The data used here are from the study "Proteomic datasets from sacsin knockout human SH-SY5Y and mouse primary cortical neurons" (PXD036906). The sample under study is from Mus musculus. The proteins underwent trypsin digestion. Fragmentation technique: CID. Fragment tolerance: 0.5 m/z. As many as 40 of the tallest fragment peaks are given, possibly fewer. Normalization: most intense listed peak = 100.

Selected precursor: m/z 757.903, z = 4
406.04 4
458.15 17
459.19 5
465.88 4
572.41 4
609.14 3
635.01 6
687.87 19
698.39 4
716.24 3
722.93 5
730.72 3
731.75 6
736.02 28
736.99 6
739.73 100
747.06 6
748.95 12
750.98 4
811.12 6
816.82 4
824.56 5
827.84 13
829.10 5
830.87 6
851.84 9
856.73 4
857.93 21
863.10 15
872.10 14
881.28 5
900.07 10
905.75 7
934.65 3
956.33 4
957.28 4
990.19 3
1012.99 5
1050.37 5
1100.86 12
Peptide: [+229.1629]-SVVNSITGSSNVGDTLPTGQLSNIPWR [90%]
PTMs: a TMT 6/10/11-plex tag on the N-terminus | Calculated mass: 3027.5828 Da | Share of listed intensity explained: 25% | Protein: AP-3 complex subunit mu-1 (Ap3m1, Q9JKC8) | Protein positions: 142-168 | Observed mass: 3027.583 Da
Peak annotations:
406.04 4 n/a
458.15 17 y3
459.19 5 y3 iso1
465.88 4 n/a
572.41 4 n/a
609.14 3 n/a
635.01 6 y11++
687.87 19 b12++
698.39 4 b5-H2O
716.24 3 n/a
722.93 5 n/a
730.72 3 n/a
731.75 6 n/a
736.02 28 n/a
736.99 6 n/a
739.73 100 n/a
747.06 6 n/a
748.95 12 n/a
750.98 4 n/a
811.12 6 n/a
816.82 4 n/a
824.56 5 b15++
827.84 13 y15++
829.10 5 n/a
830.87 6 n/a
851.84 9 n/a
856.73 4 n/a
857.93 21 n/a
863.10 15 n/a
872.10 14 b16-H2O++
881.28 5 n/a
900.07 10 n/a
905.75 7 n/a
934.65 3 y17++
956.33 4 n/a
957.28 4 n/a
990.19 3 n/a
1012.99 5 n/a
1050.37 5 n/a
1100.86 12 y21++